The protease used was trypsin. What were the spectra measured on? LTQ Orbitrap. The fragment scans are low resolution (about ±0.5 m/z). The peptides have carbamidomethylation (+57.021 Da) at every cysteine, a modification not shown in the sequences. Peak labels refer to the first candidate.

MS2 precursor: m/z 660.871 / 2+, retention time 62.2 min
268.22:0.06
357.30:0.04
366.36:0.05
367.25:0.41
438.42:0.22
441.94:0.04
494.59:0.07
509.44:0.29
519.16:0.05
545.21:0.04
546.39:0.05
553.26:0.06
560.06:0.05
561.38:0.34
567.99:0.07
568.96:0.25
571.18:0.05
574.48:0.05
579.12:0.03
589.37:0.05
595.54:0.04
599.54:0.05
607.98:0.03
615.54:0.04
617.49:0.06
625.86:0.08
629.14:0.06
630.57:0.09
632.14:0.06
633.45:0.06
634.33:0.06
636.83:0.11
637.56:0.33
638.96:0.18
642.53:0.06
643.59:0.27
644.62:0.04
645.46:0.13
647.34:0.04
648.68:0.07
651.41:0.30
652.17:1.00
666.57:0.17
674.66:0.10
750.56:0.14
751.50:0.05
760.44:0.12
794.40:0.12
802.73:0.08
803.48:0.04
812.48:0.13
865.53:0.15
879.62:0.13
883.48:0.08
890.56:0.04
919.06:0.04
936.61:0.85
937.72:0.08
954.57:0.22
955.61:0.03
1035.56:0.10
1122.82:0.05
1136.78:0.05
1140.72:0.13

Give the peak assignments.
* 367.25 = y2 +WR[+6.0201]
* 438.42 = y3 +A
* 509.44 = y4 +A
* 637.56 = y5 +Q
* 750.56 = y6 +L
* 879.62 = y7 +E
* 936.61 = y8 +G
* 1035.56 = y9 +V
* 1136.78 = y10 +T
* 568.96 = y10++
* 812.48 = b8
* 883.48 = b9 +A
* 954.57 = b10 +A
* 1140.72 = b11 +W
* 268.22 = b3-H2O
* 553.26 = b6-H2O
* 666.57 = b7-H2O
* 794.40 = b8-H2O
* 865.53 = b9-H2O
* 1122.82 = b11-H2O
* 357.30 = a4
* 652.17 = precursor-H2O++
* 751.50 = y6 M+1
* 955.61 = b10 M+1

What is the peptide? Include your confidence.
LATVGELQAAWR[+6.0201] (confident, 99%)

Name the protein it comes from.
Versican core protein (Vcan, Q62059), residues 277 to 288.

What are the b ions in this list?
b8, b9, b10 and b11.